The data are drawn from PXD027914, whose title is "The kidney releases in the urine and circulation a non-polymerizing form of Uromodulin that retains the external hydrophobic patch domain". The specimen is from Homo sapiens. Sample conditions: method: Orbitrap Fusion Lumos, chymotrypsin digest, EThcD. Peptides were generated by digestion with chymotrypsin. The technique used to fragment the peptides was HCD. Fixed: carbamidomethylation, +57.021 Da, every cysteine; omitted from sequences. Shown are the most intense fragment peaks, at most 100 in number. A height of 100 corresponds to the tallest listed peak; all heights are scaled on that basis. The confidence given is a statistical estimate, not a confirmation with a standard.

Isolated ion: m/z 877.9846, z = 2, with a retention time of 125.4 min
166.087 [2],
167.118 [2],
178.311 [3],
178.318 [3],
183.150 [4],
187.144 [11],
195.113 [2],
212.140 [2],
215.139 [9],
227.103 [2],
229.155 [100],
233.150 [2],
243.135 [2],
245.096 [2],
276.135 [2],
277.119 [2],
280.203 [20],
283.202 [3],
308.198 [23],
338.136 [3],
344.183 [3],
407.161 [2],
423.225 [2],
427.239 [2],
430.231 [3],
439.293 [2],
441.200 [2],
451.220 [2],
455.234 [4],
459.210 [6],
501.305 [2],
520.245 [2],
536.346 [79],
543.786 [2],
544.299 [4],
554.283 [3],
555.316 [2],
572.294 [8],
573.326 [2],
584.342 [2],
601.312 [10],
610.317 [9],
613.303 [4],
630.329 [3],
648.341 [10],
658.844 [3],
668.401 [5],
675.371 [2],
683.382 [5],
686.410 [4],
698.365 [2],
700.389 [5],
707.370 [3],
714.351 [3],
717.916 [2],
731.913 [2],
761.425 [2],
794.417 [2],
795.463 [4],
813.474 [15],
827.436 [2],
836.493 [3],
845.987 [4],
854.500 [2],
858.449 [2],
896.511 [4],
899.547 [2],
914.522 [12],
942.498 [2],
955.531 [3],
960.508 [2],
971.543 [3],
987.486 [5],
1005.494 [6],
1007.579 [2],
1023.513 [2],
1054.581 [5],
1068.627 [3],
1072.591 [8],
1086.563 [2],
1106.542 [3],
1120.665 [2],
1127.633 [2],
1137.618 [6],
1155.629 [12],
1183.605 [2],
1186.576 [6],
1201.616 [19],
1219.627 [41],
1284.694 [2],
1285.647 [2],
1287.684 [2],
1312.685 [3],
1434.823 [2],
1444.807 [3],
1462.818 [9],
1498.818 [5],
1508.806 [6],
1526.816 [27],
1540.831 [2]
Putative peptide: TLEDLKITGTM[Oxidation]PPLPL, probability 99%
Calculated monoisotopic mass: 1753.9536 Da
Matched intensity: 73%
From protein: Monocyte differentiation antigen CD14 (CD14, P08571)
Residues: 122-137
Organism: Homo sapiens
Observed mass: 1753.955 Da
Order taken from the database: T1-L2, P15-L16
Fragment matches: 229.155 y2 +PL; 439.293 y4 +PL; 536.346 y5 +P; 683.382 y6 +M[Oxidation]; 942.498 y9 +TGT; 1540.831 y14; 215.139 b2 +TL; 344.183 b3 +E; 459.210 b4 +D; 572.294 b5 +L; 700.389 b6 +K; 813.474 b7 +I; 914.522 b8 +T; 971.543 b9 +G; 1072.591 b10 +T; 1219.627 b11 +M[Oxidation]; 610.317 b11²⁺; 658.844 b12²⁺ +P; 707.370 b13²⁺ +P; 1526.816 b14 +L; 441.200 b4-H2O; 554.283 b5-H2O; 795.463 b7-H2O; 896.511 b8-H2O; 1054.581 b10-H2O; 1155.629 b11-CH4SO; 1201.616 b11-H2O; 601.312 b11-H2O²⁺; 698.365 b13-H2O²⁺; 1462.818 b14-CH4SO; 1508.806 b14-H2O; 187.144 a2; 544.299 a5; 1498.818 a14; 845.987 prec-CH4SO²⁺; 167.118 int. PP-CO; 195.113 int. PP; 243.135 int. LE; 245.096 int. M[Oxidation]P; 308.198 int. PPL; 407.161 int. TGTM[Oxidation]; 455.234 int. M[Oxidation]PPL